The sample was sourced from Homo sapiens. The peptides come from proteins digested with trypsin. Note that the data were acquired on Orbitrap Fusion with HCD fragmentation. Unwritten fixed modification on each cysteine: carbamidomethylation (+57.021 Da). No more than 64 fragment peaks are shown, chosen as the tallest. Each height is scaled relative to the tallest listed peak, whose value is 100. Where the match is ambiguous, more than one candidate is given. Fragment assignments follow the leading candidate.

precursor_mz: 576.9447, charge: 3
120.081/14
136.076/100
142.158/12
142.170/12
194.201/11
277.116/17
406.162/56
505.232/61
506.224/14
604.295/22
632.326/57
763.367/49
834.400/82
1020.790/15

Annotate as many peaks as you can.
immonium F (120.081), immonium Y (136.076), b2 (277.116), b3 (406.162), b4 (505.232), b5 (604.295), y5 (632.326), y6 (763.367), y7 (834.400)

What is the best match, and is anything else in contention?
FEEVVYQAMEEVQK
Estimated confidence: 99%

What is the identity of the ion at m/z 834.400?
m/z 834.400 is assigned as y7, that is, the last 7 residues (AMEEVQK), charge 1+.

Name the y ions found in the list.
y5, y6 and y7.